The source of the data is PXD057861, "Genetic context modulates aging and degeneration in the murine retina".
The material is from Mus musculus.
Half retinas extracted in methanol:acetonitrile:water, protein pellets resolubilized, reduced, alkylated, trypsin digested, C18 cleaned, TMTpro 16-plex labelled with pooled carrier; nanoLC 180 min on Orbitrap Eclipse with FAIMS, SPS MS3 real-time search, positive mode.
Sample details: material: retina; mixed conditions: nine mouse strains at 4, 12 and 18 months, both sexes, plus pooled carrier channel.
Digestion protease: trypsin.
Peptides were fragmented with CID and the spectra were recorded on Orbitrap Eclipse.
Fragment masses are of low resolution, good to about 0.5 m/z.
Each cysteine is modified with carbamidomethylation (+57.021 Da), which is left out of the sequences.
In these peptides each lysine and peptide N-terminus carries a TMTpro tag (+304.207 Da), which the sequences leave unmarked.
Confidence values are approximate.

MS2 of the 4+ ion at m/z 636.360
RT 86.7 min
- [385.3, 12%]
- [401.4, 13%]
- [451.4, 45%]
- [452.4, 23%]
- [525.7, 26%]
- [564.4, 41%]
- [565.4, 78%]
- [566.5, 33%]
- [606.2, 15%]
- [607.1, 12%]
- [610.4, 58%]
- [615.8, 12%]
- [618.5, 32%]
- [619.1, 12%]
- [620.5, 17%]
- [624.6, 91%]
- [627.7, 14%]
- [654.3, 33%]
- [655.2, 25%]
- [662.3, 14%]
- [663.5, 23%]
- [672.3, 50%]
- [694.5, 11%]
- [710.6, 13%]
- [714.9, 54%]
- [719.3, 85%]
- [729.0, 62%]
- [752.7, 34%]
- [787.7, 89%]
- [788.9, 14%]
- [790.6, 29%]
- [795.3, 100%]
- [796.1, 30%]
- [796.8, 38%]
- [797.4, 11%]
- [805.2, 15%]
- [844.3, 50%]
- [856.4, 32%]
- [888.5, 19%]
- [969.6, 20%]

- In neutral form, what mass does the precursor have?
  The calculation (m/z − 1.00728) × 4 returns 2541.411 Da.

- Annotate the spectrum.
  401.4 y3+ | 525.7 y10+++ | 565.4 b2+ | 566.5 b2+ isotope | 618.5 b7++ | 714.9 b12+++ | 719.3 y9++ | 752.7 b13+++ | 787.7 y10++ | 844.3 y11++ | 856.4 b4+ | 969.6 b5+

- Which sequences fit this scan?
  {"FLYQLHETEKEDLIR": "99%"}